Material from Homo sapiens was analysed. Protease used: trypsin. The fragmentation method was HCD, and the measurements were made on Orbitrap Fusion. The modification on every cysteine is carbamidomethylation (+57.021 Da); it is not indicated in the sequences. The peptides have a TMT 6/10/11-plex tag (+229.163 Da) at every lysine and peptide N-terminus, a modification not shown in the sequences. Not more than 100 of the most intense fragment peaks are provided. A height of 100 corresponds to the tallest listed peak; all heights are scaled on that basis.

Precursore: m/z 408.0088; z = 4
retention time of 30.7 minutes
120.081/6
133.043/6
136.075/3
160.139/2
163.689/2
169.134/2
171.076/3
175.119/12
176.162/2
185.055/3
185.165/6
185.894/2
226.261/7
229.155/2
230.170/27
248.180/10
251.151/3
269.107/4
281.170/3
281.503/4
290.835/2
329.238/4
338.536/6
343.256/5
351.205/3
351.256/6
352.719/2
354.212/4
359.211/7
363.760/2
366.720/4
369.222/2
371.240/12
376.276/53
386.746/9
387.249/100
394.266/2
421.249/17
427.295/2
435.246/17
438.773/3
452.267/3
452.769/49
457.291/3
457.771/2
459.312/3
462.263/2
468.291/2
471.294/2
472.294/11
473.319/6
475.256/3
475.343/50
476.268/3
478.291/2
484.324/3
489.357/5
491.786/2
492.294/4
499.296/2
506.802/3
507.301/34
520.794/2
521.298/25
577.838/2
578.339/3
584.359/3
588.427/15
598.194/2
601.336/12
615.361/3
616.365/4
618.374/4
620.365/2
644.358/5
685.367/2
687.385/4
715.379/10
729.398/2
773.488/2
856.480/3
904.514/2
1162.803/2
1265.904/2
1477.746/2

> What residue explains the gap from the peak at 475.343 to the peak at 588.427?
The gap is 113.084, which matches leucine or isoleucine (L/I), residue mass 113.084.

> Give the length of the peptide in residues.
8 residues in total.

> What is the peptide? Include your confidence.
AKDMHLVK, 95%

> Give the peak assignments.
cleaved tag = 230.170; int HL = 251.151; int MH = 269.107; y1 = 376.276; b3(2+) = 387.249; b4(2+) = 452.769; y2 = 475.343; b5(2+) = 521.298; b6(2+) = 577.838; b6(2+) iso1 = 578.339; y3 = 588.427; b7-H2O(2+) = 618.374; b3 = 773.488

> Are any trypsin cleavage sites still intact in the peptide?
1 skipped, after K2.

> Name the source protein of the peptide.
Rab3 GTPase-activating protein non-catalytic subunit (RAB3GAP2, Q9H2M9), residues 551 to 558.

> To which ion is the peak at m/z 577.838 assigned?
At m/z 577.838: b6(2+), corresponding to the first 6 residues (AKDMHL), charge 2+.